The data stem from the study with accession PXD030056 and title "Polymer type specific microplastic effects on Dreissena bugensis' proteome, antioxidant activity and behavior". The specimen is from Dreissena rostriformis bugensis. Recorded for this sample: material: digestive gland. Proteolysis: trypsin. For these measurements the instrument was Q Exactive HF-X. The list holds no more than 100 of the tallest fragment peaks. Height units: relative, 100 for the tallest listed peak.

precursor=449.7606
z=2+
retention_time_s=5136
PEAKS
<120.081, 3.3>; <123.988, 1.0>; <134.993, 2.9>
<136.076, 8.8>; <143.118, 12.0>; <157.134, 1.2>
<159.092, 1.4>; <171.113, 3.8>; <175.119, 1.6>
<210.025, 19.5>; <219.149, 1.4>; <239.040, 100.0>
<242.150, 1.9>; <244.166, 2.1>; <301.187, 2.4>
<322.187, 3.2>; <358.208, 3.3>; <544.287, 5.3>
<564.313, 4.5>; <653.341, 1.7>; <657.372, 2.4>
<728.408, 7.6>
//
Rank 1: GIALWGGPK [0.99]
Calculated mass: 897.5072 Da | Precursor error: -0.7 ppm | Matched intensity: 22% | Bond coverage: 6 of 8 | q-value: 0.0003 | Source protein: Eukaryotic translation initiation factor 3 subunit B (DPMN_035275, A0A9D4M701) | Residues: 243-251 | Neutral mass: 897.507 Da
Peak assignments:
a2 143.118
imm(W) 159.092
b2 171.113
b3 242.150
y2 244.166
y3 301.187
y4 358.208
y5 544.287
y6 657.372
y7 728.408